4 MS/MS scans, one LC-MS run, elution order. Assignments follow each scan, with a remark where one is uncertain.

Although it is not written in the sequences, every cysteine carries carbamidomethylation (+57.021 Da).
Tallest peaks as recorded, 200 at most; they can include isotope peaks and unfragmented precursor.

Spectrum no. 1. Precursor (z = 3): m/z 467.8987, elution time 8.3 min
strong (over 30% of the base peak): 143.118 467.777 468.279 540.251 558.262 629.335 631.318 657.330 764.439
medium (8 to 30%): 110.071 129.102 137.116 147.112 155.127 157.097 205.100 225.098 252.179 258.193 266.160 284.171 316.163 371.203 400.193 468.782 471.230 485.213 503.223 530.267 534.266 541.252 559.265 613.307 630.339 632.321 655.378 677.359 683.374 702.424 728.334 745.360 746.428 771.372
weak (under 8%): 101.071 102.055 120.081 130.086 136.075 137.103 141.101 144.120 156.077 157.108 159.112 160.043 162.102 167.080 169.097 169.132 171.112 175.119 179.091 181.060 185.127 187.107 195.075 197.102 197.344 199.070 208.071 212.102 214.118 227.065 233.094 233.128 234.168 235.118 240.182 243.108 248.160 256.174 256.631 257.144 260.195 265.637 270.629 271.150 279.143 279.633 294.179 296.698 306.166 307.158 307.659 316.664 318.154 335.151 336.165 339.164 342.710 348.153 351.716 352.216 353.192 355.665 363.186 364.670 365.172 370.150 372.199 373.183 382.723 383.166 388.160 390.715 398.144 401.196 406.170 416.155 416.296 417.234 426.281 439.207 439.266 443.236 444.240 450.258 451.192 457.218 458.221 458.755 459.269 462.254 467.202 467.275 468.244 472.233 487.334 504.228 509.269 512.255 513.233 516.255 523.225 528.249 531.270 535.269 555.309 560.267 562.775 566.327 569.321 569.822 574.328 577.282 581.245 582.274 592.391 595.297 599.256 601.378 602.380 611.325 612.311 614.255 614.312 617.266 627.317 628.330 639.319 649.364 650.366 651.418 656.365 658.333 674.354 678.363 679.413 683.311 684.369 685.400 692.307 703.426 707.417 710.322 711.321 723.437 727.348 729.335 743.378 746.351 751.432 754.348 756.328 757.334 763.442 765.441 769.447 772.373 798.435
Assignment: RGGEASVNPYSHK
ID confidence: 99%
Monoisotopic mass: 1400.6797 Da | Precursor error: -3.9 ppm | Taxon: Homo sapiens | Precursor neutral mass: 1400.674 Da
Fragment annotation: b(6) (558.262) | y(5) (631.318) | b(6)-H2O (540.251) | a(7) (629.335) | b(7) (657.330) | b(5) (471.230) | a(6) (530.267) | b(4) (400.193) | y(3) (371.203) | b(6) 13C (559.265) | y(5) 13C (632.321) | b(8) (771.372) | y(5)++ (316.163) | y(6) (745.360) | y(4) (534.266) | imm(H) (110.071) | int(SH) (225.098) | y(2) (284.171) | y(1)-H2O (129.102) | b(6)-H2O 13C (541.252) | y(1) (147.112) | y(5)-H2O (613.307) | a(7) 13C (630.339) | y(2)-H2O (266.160) | y(6)-NH3 (728.334) | int(PYSH) (485.213) | b(7) 13C (658.333) | a(5) (443.236) | b(6)-H2O++ (270.629) | y(1)-NH3 (130.086) | y(5)-H2O++ (307.158) | y(3)-H2O (353.192) | a(8) (743.378) | a(6) 13C (531.270) | a(4) (372.199) | b(2)-NH3 (197.102) | int(VN) (214.118) | int(SV-CO) (159.112) | y(4)-H2O (516.255) | y(6)-H2O (727.348) | imm(Y) (136.075) | b(8) 13C (772.373) | y(5)++ 13C (316.664) | b(5) 13C (472.233) | int(YSH) (388.160) | y(6)-NH3++ (364.670) | b(4) 13C (401.196) | int(PYS) (348.153) | y(4) 13C (535.269) | y(6)-NH3 13C (729.335) | int(SV-H2O) (169.097) | imm(E) (102.055) | b(4)-NH3 (383.166) | y(5)-H2O 13C (614.312) | b(7)-H2O (639.319) | b(6)++ (279.633) | b(6) 13C2 (560.267) | int(SV) (187.107) | b(8)-NH3 (754.348) | y(5)-H2O++ 13C (307.659) | a(5) 13C (444.240) | b(3) (271.150) | int(NP) (212.102) | y(6)++ (373.183) | y(6)-NH3++ 13C (365.172) | int(YSH-H2O) (370.150)

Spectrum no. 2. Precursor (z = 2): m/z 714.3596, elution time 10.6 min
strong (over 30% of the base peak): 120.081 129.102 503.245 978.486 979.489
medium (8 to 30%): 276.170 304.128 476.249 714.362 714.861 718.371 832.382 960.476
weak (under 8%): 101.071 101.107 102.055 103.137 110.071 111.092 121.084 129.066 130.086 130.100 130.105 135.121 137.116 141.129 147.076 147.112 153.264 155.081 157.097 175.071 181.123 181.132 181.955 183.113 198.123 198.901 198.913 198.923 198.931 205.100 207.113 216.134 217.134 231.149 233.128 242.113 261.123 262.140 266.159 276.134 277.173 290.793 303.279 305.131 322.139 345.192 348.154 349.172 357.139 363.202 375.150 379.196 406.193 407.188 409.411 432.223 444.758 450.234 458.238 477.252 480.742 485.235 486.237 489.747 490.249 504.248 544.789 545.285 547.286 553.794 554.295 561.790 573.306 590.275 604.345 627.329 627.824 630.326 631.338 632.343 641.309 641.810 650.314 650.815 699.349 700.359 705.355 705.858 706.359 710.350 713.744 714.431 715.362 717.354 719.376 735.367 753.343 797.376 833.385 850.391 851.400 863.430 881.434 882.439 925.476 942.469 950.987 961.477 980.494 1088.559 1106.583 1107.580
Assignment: SSFKPYSKPGSDK
ID confidence: 99%
Monoisotopic mass: 1426.7092 Da | Precursor error: -3.2 ppm | Taxon: Homo sapiens | Precursor neutral mass: 1426.705 Da
Fragment annotation: y(1)-H2O (129.102) | y(9) (978.486) | y(5) (503.245) | y(9) 13C (979.489) | imm(F) (120.081) | int(FK) (276.170) | parent++ (714.362) | parent++ 13C (714.861) | b(3)-H2O (304.128) | y(9)-H2O (960.476) | int(KPYS) (476.249) | y(7) (718.371) | y(5)-H2O (485.235) | y(5) 13C (504.248) | int(SK) (216.134) | y(10)++ (553.794) | int(PGSD) (357.139) | y(8) (881.434) | int(PYS) (348.154) | y(9)++ (489.747) | y(6) (631.338) | int(PY) (261.123) | y(10) (1106.583) | parent-H2O++ (705.355) | y(1)-H2O 13C (130.105) | y(9)-H2O 13C (961.477) | b(2) (175.071) | y(10)++ 13C (554.295) | b(8) (925.476) | int(PY-CO) (233.128) | y(1) (147.112) | b(12)++ (641.309) | y(8) 13C (882.439) | int(FK) 13C (277.173) | y(4) (406.193) | y(9)++ 13C (490.249) | y(7) 13C (719.376) | parent-H2O++ 13C (705.858) | parent++ 13C2 (715.362) | y(10)-NH3++ (545.285) | y(10) 13C (1107.580) | b(4)-H2O (432.223) | b(5) (547.286) | y(9) 13C2 (980.494) | int(SFK) (363.202) | b(12)++ 13C (641.810) | y(1)-NH3 (130.086) | imm(F) 13C (121.084) | b(3) (322.139) | int(KPYS) 13C (477.252) | b(4) (450.234) | y(7)-H2O (700.359) | y(11)++ (627.329) | y(10)-H2O++ (544.789) | b(7) (797.376) | y(2) (262.140) | y(8)-H2O (863.430) | b(3)-H2O 13C (305.131) | int(YSK) (379.196) | a(2) (147.076) | b(6) (710.350) | int(PYSKP) (573.306) | int(PGS) (242.113) | int(SK-H2O) (198.123) | int(SFK-H2O) (345.192) | y(3) (349.172) | int(PG) (155.081) | int(PYSKPG) (630.326) | y(6) 13C (632.343) | y(9)-H2O++ (480.742) | parent-H2O++ 13C2 (706.359) | imm(K) (101.107) | y(5)-H2O 13C (486.237)

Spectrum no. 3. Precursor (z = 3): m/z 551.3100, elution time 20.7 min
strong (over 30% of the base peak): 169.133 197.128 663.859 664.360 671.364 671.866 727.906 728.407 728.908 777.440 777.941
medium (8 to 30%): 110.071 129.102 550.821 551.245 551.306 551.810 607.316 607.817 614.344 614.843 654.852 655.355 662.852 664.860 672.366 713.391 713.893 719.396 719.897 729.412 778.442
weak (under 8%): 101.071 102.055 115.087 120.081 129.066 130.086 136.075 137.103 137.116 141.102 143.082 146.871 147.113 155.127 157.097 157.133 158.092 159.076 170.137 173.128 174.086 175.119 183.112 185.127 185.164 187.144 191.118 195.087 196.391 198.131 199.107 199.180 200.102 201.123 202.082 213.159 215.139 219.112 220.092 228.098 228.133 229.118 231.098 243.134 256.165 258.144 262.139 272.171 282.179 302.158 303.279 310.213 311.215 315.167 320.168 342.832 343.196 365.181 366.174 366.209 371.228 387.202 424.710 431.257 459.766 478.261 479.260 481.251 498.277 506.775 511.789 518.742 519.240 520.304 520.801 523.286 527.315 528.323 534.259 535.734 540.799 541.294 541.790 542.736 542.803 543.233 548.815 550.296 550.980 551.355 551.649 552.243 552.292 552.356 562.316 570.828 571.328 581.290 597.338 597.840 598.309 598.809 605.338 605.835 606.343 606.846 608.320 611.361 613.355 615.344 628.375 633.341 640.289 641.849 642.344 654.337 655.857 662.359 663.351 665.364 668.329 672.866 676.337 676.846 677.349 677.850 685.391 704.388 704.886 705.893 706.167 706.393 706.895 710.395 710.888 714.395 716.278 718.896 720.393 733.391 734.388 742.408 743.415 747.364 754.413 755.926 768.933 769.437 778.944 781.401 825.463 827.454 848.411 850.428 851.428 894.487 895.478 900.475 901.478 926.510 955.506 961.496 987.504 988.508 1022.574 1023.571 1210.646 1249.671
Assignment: PVINSTPGRTPLRDK as its M+1 isotope
ID confidence: 65%
Could also be: PVIN[+0.9840]STPGRTPLRDK 25%
The 1 Da shift has two readings: isotope or deamidation.
Taxon: Homo sapiens | Precursor neutral mass: 1650.908 Da (M+1 peak)
Fragment annotation, taking the likeliest candidate: a(2) (169.133) | y(13)++ 13C (728.407) | y(13)++ (727.906) | b(2) (197.128) | y(13)++ 13C2 (728.908) | y(14)++ 13C (777.941) | y(12)++ 13C (671.866) | y(12)++ (671.364) | y(14)++ (777.440) | y(13)-NH3++ (719.396) | y(13)-NH3++ 13C (719.897) | y(14)++ 13C2 (778.442) | y(11)++ (614.344) | y(12)++ 13C2 (672.366) | y(13)++ 13C3 (729.412) | y(12)-NH3++ (662.852) | y(11)++ 13C (614.843) | y(1)-H2O (129.102) | a(2) 13C (170.137) | y(9)-NH3 (1022.574) | y(1) (147.113) | b(2) 13C (198.131) | y(9)++ (520.304) | y(13)-NH3++ 13C2 (720.393) | int(VI-CO) (185.164) | y(13)-H2O++ (718.896) | y(9)-NH3++ (511.789) | y(9)-NH3 13C (1023.571) | y(12)-NH3++ 13C (663.351) | y(1)-NH3 (130.086) | y(11)++ 13C2 (615.344) | y(14)-NH3++ (768.933) | int(IN) (228.133) | int(VI) (213.159) | y(10)++ 13C (571.328) | y(5) (628.375) | parent+++ (550.980) | int(NS) (202.082) | b(3) (310.213) | y(10)-NH3++ (562.316) | y(14)++ 13C3 (778.944) | y(12)++ 13C3 (672.866) | int(INS) (315.167) | int(TP) (199.107) | y(9)++ 13C (520.801) | y(11)-NH3++ (605.835) | y(11)-H2O++ (605.338) | y(14)-NH3++ 13C (769.437) | y(10)++ (570.828) | y(12)-H2O++ (662.359) | int(NS-CO) (174.086) | y(11)-NH3 (1210.646) | y(2) (262.139)

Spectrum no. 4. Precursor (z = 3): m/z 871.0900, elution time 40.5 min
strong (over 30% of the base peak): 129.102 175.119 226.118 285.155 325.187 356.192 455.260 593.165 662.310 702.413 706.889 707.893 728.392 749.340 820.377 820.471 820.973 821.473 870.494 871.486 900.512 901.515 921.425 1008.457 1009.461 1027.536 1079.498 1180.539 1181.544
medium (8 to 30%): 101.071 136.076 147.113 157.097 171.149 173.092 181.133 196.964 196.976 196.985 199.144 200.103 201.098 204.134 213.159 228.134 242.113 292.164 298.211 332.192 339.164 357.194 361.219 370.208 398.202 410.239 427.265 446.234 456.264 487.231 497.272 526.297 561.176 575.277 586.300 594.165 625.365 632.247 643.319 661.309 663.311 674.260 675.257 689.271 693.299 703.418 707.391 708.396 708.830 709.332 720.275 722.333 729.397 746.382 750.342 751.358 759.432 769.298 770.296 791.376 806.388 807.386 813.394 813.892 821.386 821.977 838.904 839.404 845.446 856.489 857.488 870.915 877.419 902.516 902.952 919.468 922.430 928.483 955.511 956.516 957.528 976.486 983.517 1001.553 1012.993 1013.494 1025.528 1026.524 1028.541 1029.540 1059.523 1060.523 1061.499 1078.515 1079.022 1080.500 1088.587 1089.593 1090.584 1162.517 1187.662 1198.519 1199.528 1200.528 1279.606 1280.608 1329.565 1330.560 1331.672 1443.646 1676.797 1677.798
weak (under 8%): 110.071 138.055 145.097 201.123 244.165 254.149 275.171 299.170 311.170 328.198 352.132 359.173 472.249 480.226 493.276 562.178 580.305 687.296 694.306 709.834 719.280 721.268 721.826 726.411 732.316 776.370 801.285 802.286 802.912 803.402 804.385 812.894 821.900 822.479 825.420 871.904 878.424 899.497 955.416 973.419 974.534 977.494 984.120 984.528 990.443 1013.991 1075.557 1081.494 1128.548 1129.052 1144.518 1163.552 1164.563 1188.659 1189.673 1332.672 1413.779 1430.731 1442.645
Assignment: GVQAVMGYKPGSGVVTASTASSENGAGK as its M+1 isotope
ID confidence: 90%
Monoisotopic mass: 2609.2755 Da | Taxon: Homo sapiens | Precursor neutral mass: 2610.248 Da (M+1 peak)
Fragment annotation: b(4) (356.192) | a(2) (129.102) | y(11) (1008.457) | b(3) (285.155) | y(8) (749.340) | y(9) (820.377) | y(13) (1180.539) | y(12) (1079.498) | y(10) (921.425) | b(5) (455.260) | y(7) (662.310) | y(13) 13C (1181.544) | y(11) 13C (1009.461) | y(5) (446.234) | imm(Q) (101.071) | y(8) 13C (750.342) | y(23)++ (1078.515) | y(2) (204.134) | int(VV) (199.144) | b(2) (157.097) | y(9) 13C (821.386) | y(23)++ 13C (1079.022) | y(19) (1676.797) | imm(Y) (136.076) | y(4) (332.192) | y(10) 13C (922.430) | int(PGSGV) (398.202) | int(QA) (200.103) | a(5) (427.265) | y(19)++ (838.904) | b(6) (586.300) | y(14) 13C (1280.608) | y(6) (575.277) | int(PGSGVV) (497.272) | y(14) (1279.606) | y(7) 13C (663.311) | y(19)++ 13C (839.404) | y(20)++ (902.952) | b(8) 13C (807.386) | b(4) 13C (357.194) | b(14) (1331.672) | y(19) 13C (1677.798) | y(12) 13C (1080.500) | int(VV-CO) (171.149) | b(8) (806.388) | b(4)-NH3 (339.164) | y(22)++ 13C (1013.494) | int(PGS) (242.113) | b(5) 13C (456.264) | y(1) (147.113) | int(KPGS) (370.208) | b(7) (643.319) | int(YK) (292.164) | int(TA) (173.092) | int(VQ) (228.134) | y(22)++ (1012.993) | b(14) 13C (1332.672) | y(3) (275.171) | a(4) (328.198) | int(MGYK) (480.226) | int(MGY) (352.132) | int(AVMG) (359.173) | y(22)++ 13C2 (1013.991) | int(VQA) (299.170) | int(VT) (201.123) | b(15) (1430.731) | int(TA-CO) (145.097) | y(11)-H2O (990.443) | y(8)-NH3 (732.316) | y(12) 13C2 (1081.494)

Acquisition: The biological source of the sample is Homo sapiens. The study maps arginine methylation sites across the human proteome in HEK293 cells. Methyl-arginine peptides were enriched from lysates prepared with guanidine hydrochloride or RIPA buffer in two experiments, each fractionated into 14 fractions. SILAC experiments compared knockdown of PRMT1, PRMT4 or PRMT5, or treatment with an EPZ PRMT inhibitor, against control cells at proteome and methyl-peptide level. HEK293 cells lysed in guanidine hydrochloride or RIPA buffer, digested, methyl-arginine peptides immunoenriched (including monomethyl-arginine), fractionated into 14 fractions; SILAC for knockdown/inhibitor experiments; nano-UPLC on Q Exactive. Experimental condition: strain: HEK293; material: cells; extract: total proteome; method: SILAC labelling; fraction: 03. Proteolysis was carried out with trypsin. The method of fragmentation was HCD.